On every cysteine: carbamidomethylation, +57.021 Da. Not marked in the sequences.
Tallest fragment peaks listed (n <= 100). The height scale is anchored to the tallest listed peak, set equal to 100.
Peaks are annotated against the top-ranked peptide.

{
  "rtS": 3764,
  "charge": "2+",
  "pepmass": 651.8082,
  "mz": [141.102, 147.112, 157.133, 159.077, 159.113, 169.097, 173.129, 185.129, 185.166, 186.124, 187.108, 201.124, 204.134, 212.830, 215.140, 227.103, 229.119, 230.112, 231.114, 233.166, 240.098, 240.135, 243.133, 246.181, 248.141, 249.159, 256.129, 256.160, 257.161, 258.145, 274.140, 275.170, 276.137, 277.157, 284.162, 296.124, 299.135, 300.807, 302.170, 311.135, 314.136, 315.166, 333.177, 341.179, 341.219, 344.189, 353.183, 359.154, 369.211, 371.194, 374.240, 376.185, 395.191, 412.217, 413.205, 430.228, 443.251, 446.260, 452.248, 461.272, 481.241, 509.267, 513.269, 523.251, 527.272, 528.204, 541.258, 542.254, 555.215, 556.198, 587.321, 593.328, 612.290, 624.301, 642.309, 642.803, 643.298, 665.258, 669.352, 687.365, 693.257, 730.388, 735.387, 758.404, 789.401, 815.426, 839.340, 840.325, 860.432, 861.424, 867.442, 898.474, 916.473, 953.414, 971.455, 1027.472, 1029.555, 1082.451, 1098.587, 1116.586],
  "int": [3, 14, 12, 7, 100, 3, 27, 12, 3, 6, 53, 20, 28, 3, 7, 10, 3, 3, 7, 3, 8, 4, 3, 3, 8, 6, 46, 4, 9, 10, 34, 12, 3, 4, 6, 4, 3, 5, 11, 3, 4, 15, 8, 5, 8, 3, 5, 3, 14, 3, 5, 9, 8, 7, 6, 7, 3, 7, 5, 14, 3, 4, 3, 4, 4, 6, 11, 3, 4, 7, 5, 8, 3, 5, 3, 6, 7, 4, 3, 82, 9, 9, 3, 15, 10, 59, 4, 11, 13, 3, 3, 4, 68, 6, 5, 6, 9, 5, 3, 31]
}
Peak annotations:
147.112 → y1
186.124 → y2-H2O
187.108 → y2-NH3
204.134 → y2
248.141 → a2
276.137 → b2
315.166 → y3-H2O
333.177 → y3
446.260 → y4
555.215 → b4-H2O
556.198 → b4-NH3
593.328 → y5
642.803 → parent-H2O 2+
643.298 → parent-NH3 2+
693.257 → b5-NH3
730.388 → y6
839.340 → b6-H2O
840.325 → b6-NH3
867.442 → y7
953.414 → b7-NH3
1027.472 → y8
1082.451 → b8-NH3
Peptide matches:
- QFCHHFLEGK: 0.99
Precursor mass error: +3.3 ppm; Bonds covered: 8 of 9; Protein's organism: Rattus norvegicus; Specificity: one end was not made by the enzyme; Order not fixed by the main ion series: Q1-F2

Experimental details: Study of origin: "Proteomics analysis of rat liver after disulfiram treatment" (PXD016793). The sample material stems from Rattus norvegicus. Experimental condition: strain: Sprague-Dawley; material: liver; treatment: disulfiram; dose: 100 mg/kg body weight; medium: standard diet; time: 12 weeks. The proteins had been digested by trypsin. Spectra were recorded on Q Exactive using HCD fragmentation.